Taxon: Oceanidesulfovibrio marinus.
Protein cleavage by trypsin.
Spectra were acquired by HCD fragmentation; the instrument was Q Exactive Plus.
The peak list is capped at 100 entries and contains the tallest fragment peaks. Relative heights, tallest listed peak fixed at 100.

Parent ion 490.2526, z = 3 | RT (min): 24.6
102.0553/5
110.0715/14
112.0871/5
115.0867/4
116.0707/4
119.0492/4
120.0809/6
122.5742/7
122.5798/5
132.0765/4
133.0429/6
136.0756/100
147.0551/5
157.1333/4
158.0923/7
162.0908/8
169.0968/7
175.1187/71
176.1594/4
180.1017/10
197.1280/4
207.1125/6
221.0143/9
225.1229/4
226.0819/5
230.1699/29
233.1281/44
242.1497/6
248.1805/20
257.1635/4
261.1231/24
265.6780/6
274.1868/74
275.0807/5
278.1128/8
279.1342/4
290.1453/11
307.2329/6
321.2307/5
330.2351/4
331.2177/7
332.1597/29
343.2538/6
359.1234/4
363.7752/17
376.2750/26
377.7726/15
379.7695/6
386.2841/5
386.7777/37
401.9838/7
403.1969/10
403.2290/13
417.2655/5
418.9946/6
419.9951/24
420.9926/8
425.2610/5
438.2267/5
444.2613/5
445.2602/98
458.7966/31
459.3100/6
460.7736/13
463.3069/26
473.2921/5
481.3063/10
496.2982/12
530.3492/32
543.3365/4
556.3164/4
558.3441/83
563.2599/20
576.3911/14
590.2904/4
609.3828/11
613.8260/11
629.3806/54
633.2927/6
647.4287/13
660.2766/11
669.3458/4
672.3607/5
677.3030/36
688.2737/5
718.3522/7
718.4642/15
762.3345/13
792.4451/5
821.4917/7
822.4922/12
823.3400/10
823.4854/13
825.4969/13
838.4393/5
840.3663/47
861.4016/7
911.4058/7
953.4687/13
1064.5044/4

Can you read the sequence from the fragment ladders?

The 3+ precursor at m/z 490.2526 corresponds to a neutral mass of 1467.736 Da.

y series, read from the C-terminus, starting from water plus a proton (19.018):
y1 175.1187: +156.1009 = R
y2 290.1453: +115.0266 = D
y3 403.2290: +113.0837 = L/I
y4 563.2599: +160.0309 = C(+57.02)
y5 677.3030: +114.0431 = N
y6 840.3663: +163.0633 = Y
y7 911.4058: +71.0395 = A
Remaining mass between the last y ion and MH+: 557.34 = a gap of unknown composition

Starting from a proton (1.007), the b series reads from the N-terminus:
b1 331.2177: +330.2104 = T with the terminal +229.16
b2 445.2602: +114.0425 = N
b3 558.3441: +113.0839 = L/I
b4 629.3806: +71.0365 = A
b5 792.4451: +163.0645 = Y

Assigned peptide [TMT6plex]-TNIAYNC[Carbamidomethyl]LDR, theoretical mass 1467.734 Da. Telling L from I takes more than these masses.

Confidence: 99%
Matched peaks:
| m/z | ion |
|---|---|
| 112.09 | Imm-R-NH3 |
| 133.04 | Imm-C(cam) |
| 136.08 | Imm-Y |
| 158.09 | y1-NH3 |
| 175.12 | y1 |
| 230.17 | intact tag |
| 275.08 | internal-NC[Carbamidomethyl] |
| 278.11 | internal-YN |
| 290.15 | y2 |
| 331.22 | b1 |
| 403.23 | y3 |
| 417.27 | a2 |
| 445.26 | b2 |
| 530.35 | a3 |
| 558.34 | b3 |
| 563.26 | y4 |
| 629.38 | b4 |
| 660.28 | y5-NH3 |
| 677.30 | y5 |
| 792.45 | b5 |
| 823.34 | y6-NH3 |
| 840.37 | y6 |
| 911.41 | y7 |